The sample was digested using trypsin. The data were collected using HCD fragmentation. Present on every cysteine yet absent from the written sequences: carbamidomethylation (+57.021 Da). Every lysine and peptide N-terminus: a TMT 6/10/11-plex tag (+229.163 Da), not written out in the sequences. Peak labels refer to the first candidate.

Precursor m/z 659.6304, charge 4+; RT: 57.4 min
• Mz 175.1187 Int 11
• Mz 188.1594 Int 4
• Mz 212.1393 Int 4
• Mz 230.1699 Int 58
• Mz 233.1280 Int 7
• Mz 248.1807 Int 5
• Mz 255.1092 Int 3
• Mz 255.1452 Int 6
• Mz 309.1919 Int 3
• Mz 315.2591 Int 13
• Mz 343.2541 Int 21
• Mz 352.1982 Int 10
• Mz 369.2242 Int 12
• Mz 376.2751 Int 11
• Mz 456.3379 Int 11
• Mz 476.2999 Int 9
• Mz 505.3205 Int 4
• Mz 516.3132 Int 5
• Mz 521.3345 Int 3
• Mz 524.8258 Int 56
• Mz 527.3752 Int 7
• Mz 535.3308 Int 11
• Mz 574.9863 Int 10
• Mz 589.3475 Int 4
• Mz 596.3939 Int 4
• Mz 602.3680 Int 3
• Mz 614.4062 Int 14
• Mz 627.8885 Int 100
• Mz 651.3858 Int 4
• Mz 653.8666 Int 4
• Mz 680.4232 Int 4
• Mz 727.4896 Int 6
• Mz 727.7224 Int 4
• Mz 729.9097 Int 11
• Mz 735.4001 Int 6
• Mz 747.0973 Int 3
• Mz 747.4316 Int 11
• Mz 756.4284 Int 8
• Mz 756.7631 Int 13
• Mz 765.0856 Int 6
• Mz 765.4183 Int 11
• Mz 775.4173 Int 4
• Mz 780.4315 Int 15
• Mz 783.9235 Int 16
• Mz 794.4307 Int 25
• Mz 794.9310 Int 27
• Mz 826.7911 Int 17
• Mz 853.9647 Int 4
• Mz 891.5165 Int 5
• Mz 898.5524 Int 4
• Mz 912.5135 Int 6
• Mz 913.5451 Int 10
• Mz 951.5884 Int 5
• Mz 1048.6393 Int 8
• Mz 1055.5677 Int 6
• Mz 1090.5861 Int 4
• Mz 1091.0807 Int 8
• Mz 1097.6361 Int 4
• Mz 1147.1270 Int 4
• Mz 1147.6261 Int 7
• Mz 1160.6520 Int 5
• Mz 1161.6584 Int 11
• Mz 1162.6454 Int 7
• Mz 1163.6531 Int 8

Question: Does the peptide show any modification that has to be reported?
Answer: No.

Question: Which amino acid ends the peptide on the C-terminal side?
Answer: R = arginine.

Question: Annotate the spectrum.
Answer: y1 +R (175.1187), y3 +PP (369.2242), y6 +PQK (951.5884), y6^2 (476.2999), y7 +P (1048.6393), y7^2 (524.8258), y8^2 +E (589.3475), y9^2 +E (653.8666), y10^2 +Y (735.4001), y11^2 +P (783.9235), y12^3 +R (574.9863), y17^2 (1090.5861), y18^2 +I (1147.1270), y18^3 (765.0856), b1 +I (343.2541), b2 +I (456.3379), b3 +A (527.3752), b4 +S (614.4062), b5 +L (727.4896), b7 +AD (913.5451), b8^2 +R (535.3308), b11^2 +PYE (729.9097), b12^2 +E (794.4307), b16^3 (756.4284), y2-17 (255.1452), y3-17 (352.1982), y7-17^2 (516.3132), y8-17 (1160.6520), y11-17^2 (775.4173), b4-18 (596.3939), a1 (315.2591), int(PPQK) (680.4232), whole tag (230.1699), b16^3 isotope (756.7631), y18^3 isotope (765.4183), b12^2 isotope (794.9310), y17^2 isotope (1091.0807), y18^2 isotope (1147.6261)

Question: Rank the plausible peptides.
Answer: IIASLADRPYEEPPQKPPR, probability 0.99

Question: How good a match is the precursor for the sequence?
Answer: m/z calculated: 659.6298. Resulting error: +1.0 ppm.

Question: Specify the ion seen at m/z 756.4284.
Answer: The signal at m/z 756.4284 corresponds to b16^3, namely the first 16 residues (IIASLADRPYEEPPQK), charge 3+.